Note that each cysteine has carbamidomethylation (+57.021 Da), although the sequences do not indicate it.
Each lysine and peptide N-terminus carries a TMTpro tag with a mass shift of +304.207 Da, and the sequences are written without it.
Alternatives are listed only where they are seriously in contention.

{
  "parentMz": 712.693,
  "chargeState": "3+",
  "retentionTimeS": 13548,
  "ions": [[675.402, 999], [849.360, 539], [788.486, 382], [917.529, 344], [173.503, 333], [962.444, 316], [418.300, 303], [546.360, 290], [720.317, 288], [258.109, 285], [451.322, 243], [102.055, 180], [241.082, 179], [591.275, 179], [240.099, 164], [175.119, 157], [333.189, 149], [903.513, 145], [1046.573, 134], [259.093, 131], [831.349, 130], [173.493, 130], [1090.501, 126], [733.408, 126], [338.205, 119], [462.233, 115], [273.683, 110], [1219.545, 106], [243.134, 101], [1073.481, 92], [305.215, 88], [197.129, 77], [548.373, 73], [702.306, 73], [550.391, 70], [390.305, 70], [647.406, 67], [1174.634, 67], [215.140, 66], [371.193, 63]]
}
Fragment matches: 175.119 y1; 333.189 y3; 462.233 y4; 591.275 y5; 720.317 y6; 849.360 y7; 962.444 y8; 1090.501 y9; 1219.545 y10; 418.300 b1; 546.360 b2; 675.402 b3; 788.486 b4; 917.529 b5; 1046.573 b6; 1174.634 b7; 702.306 y6-H2O; 831.349 y7-H2O; 1073.481 y9-NH3; 390.305 a1; 647.406 a3; 215.140 int. EL-CO; 240.099 int. QE-H2O; 241.082 int. EE-H2O; 243.134 int. EL; 258.109 int. QE; 259.093 int. EE; 371.193 int. QEL; 102.055 Imm-E; 305.215 intact tag
Putative IDs:
1. IQELEEQLEEEESAR (confidence 99%)
Elemental formula: C83[13C]7H147N21[15N]2O36; Cleavages seen: 13 of 14; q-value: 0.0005; Species: Mus musculus; Measured neutral mass: 2135.057 Da; Peptide ends: one end was not made by the enzyme; Order not shown by the fragments: S13-A14

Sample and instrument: Taxon: Mus musculus. Peptides were produced with trypsin as the protease. Acquired on Orbitrap Fusion with HCD.